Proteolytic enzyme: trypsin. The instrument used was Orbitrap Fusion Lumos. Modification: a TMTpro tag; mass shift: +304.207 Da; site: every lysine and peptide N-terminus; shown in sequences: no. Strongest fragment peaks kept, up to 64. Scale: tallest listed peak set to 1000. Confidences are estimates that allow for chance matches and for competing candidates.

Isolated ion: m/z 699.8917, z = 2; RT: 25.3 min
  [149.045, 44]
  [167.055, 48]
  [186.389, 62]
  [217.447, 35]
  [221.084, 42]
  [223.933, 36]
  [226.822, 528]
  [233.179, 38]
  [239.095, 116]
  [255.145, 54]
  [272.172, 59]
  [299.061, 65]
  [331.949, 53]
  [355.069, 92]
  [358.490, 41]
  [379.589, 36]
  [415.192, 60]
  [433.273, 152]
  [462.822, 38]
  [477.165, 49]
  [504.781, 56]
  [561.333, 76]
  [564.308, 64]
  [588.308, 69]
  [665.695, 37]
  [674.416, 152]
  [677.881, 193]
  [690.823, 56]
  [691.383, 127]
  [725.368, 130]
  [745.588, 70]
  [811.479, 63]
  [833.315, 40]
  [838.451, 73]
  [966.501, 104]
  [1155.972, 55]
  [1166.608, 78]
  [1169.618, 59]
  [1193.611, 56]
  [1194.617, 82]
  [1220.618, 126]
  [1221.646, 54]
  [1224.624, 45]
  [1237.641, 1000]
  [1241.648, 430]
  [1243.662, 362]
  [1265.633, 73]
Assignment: QQLHSQTPR (0.99)
Modifications: only the fixed ones
Molecular formula: C53[13C]7H100N18[15N]2O18
Theoretical neutral mass: 1397.7700 Da
Error: -0.8 ppm
Matched intensity: 22%
Bonds covered: 5 of 8
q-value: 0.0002
Neutral mass: 1397.769 Da
Identified fragments:
255.145,y2-NH3+
272.172,y2+
433.273,b1+
504.781,b6-H2O++
561.333,b2+
564.308,b7++
588.308,y5+
674.416,b3+
691.383,p-NH3++
725.368,y6+
811.479,b4+
838.451,y7+
966.501,y8+